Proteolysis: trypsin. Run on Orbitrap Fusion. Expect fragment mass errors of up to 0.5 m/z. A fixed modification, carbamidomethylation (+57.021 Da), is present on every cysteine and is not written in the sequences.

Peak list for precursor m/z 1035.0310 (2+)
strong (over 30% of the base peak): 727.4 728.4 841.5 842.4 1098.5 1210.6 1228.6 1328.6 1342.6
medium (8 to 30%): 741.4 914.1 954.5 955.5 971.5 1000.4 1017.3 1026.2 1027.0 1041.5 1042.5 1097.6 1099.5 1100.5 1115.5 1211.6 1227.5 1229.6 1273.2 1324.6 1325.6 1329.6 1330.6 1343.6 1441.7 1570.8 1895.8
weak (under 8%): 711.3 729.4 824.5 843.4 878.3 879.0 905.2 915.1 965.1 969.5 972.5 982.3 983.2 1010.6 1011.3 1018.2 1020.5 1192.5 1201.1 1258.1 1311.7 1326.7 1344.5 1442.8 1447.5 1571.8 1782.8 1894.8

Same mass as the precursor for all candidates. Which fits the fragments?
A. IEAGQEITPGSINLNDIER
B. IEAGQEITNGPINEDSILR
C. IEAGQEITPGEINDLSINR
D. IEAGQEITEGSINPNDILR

D fits best. Matches among the b and y ions: 9 for A, 9 for B, 9 for C and 17 for D.

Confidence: 0.99
What each peak is:
727.4  y(6)
728.4  y(6) M+1
741.4  b(7)
841.5  y(7)
878.3  y(16)++
914.1  y(17)++
954.5  y(8)
955.5  y(8) M+1
969.5  y(18)-H2O++
971.5  b(9)
972.5  b(9) M+1
1000.4  a(10)
1010.6  b(10)-H2O
1026.2  prec-H2O++
1041.5  y(9)
1098.5  y(10)
1099.5  y(10) M+1
1115.5  b(11)
1210.6  b(12)-H2O or y(11)-NH3
1227.5  y(11)
1228.6  b(12)
1229.6  b(12) M+1
1311.7  y(12)-NH3
1324.6  b(13)-H2O
1325.6  b(13)-NH3
1326.7  b(13)-NH3 M+1
1328.6  y(12)
1329.6  y(12) M+1
1342.6  b(13)
1343.6  b(13) M+1
1441.7  y(13)
1442.8  y(13) M+1
1570.8  y(14)
1571.8  y(14) M+1
1894.8  b(18)
1895.8  b(18) M+1